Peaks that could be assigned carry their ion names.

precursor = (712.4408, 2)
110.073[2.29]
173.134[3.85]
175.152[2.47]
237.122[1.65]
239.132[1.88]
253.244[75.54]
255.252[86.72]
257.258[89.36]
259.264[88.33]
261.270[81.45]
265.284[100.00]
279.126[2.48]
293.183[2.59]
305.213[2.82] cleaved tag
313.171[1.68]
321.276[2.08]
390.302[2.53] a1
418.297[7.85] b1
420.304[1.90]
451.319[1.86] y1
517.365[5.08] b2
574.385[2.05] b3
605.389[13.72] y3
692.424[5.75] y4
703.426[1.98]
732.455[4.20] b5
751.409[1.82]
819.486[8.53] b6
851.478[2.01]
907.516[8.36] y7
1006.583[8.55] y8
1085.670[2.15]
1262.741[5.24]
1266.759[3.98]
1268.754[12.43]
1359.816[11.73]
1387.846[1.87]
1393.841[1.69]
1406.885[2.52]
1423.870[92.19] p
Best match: (+304.21)-LVGGTSPGK(+304.21) (confidence 90%)
Elemental formula: C51[13C]14H112N12[15N]4O18 | Mass error: -1.5 ppm | Intensity explained: 22% | Bonds covered: 6 of 8 | Neutral mass: 1422.867 Da | Order taken from the database: G4-T5, P7-G8

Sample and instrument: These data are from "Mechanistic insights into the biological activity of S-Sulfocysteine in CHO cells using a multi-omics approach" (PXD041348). Biological source: Cricetulus griseus. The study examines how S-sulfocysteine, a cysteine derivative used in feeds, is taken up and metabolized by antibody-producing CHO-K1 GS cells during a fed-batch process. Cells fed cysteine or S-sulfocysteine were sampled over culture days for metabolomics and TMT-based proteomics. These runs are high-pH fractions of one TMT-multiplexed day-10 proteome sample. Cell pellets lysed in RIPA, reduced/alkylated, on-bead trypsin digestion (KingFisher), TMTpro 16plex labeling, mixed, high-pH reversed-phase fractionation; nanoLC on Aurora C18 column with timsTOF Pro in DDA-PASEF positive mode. Sample details: run type: fraction series; strain: CHO-K1 GS; material: cells; extract: tryptic peptides, high pH reversed-phase fraction; fraction: fraction 4. Protease: trypsin. Instrument = timsTOF Pro.